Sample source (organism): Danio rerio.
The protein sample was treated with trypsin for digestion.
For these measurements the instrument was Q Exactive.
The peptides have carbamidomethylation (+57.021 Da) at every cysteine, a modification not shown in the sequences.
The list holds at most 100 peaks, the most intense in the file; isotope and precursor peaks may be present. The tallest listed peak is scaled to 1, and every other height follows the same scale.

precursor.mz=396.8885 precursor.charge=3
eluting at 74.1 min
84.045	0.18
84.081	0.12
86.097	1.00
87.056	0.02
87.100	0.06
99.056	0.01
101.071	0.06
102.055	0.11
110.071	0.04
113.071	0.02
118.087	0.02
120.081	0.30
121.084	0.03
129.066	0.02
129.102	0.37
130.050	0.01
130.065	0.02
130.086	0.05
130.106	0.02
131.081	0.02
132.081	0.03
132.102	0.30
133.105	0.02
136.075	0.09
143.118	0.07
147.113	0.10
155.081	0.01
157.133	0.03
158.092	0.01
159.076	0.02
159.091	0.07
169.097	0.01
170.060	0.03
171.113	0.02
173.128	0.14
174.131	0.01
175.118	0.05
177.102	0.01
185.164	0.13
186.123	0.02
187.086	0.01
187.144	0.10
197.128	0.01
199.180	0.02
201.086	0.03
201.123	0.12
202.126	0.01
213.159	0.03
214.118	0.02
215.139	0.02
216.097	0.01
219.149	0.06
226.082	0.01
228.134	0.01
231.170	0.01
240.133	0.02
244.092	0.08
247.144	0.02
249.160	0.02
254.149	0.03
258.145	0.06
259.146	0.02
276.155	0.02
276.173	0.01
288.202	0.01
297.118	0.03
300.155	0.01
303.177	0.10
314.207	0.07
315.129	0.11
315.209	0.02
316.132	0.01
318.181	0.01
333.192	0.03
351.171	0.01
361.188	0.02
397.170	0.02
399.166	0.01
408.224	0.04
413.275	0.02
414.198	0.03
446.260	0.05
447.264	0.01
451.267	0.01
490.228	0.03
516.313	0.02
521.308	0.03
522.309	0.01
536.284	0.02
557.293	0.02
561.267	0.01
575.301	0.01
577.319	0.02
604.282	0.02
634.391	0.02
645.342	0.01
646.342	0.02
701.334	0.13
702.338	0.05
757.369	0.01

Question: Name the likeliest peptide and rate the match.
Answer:
1. LVFKPWDQR	0.90

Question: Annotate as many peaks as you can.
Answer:
mz,ion
84.045,Imm-Q-NH3
84.081,Imm-K-NH3
86.097,Imm-L/I
87.100,Imm-L/I+i
101.071,Imm-Q
120.081,Imm-F
121.084,Imm-F+i
158.092,y1-NH3
159.091,Imm-W
175.118,y1
185.164,a2
213.159,b2
303.177,y2
351.171,y5^2
399.166,PWD internal
604.282,y4
701.334,y5
702.338,y5+i